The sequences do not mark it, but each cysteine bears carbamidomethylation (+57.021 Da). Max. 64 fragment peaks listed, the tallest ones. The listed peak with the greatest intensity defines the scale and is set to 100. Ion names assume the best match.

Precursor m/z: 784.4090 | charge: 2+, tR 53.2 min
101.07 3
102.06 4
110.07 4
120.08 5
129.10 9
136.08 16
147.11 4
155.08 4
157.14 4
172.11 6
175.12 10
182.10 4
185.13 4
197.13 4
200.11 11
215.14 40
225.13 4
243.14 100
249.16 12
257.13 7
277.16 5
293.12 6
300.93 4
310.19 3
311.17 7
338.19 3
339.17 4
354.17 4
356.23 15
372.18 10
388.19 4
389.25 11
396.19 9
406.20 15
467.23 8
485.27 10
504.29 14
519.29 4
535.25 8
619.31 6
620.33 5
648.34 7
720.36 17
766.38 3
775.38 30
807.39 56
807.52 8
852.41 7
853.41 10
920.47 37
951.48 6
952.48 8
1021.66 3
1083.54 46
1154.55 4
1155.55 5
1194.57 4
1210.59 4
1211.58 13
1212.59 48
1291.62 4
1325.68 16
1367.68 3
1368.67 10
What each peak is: 175.12 (y1), 389.25 (y3), 504.29 (y4), 619.31 (y5), 720.36 (y6), 807.39 (y7), 920.47 (y8), 1083.54 (y9), 1212.59 (y10), 1325.68 (y11), 243.14 (b2), 356.23 (b3), 485.27 (b4), 648.34 (b5), 1194.57 (y10-H2O), 225.13 (b2-H2O), 215.14 (a2), 620.33 (a5), 249.16 (internal-YL-CO), 277.16 (internal-YL), 293.12 (internal-EY), 354.17 (internal-EIE-H2O), 372.18 (internal-EIE), 388.19 (internal-IEY-H2O), 406.20 (internal-IEY), 519.29 (internal-IEYL), 535.25 (internal-EIEY), 102.06 (imm E), 136.08 (imm Y)
Possible peptides:
- IEIEYLSTDDLTR [99%]
Molecular formula: C68H110N16O26
Error: +16.4 ppm
Explained intensity: 70%
Protein: ParB/RepB/Spo0J family partition protein (RAK27_13050, A0AAW9K135)
Residues: 272-284
Precursor neutral mass: 1566.803 Da

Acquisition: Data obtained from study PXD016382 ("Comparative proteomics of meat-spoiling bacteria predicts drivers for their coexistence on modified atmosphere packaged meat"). Sample conditions: material: bacterial cells; medium: meat simulation medium; time: exponential growth phase. enzyme=trypsin. Acquisition details: instrument Q Exactive HF-X, fragmentation HCD.